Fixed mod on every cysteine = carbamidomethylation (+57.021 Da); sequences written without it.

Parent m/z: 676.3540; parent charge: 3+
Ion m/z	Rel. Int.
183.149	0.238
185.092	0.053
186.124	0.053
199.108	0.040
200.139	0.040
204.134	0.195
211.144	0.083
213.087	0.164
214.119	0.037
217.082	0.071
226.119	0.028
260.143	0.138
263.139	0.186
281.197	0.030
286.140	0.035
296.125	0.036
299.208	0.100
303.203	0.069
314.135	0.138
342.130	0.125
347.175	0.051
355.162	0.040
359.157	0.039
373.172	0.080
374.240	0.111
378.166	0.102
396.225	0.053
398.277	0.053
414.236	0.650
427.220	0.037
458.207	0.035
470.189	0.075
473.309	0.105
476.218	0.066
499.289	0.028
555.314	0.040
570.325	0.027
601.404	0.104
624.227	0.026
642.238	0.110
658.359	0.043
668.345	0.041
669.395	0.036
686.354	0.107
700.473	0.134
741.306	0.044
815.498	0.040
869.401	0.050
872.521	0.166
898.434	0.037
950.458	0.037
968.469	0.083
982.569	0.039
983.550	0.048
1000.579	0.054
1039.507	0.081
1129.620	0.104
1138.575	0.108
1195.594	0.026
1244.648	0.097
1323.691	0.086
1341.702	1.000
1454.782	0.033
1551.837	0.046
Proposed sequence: MKSEPIPDEQGDVKVAVGK
Chance of being right: 99%
Runners-up: none close
Molecular formula: C87H147N23O30S | Calculated mass: 2026.0405 Da | Matched intensity: 69% | Bonds covered: 16 of 18 | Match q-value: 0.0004 | Species: Caenorhabditis elegans | Cleavage: one end was not made by the enzyme | Order not fixed by the main ion series: M1-K2, G18-K19
Labelled peaks:
1341.70 y13+
183.15 int. PI-CO
204.13 y2+
872.52 y9+
213.09 int. PD
260.14 b2+
314.14 int. SEP
700.47 y7+
342.13 int. PDE
374.24 y4+
642.24 int. PDEQGD
686.35 b6+
473.31 y5+
601.40 y6+
1129.62 y11+
299.21 int. KVA
1244.65 y12+
1323.69 y13-H2O+
211.14 int. PI
470.19 int. PDEQ
217.08 int. SE
303.20 y3+
476.22 b4+
1000.58 y10+
185.09 int. PD-CO
186.12 y2-H2O+
398.28 int. VKVA
347.18 b3+
983.55 y10-NH3+
1551.84 y15+
658.36 a6+
668.35 b6-H2O+
815.50 y8+
982.57 y10-H2O+
427.22 int. SEPI
898.43 b8+
296.13 int. SEP-H2O
458.21 b4-H2O+
1454.78 y14+

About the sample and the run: Species: Caenorhabditis elegans. Recorded for this sample: strain: syp-4::ha(ie29); gfp::cosa-1(meIs8); genotype: HA-tagged SYP-4, GFP-tagged COSA-1; material: meiotic nuclei from germline; time: young adult (48 hours after L1); medium: peptone-enriched nematode growth medium with E. coli OP50; treatment: bait: anti-HA antibody (SYP-4::HA); extract: anti-HA immunoprecipitation, in-gel digestion. Enzymatic digestion was performed using chymotrypsin.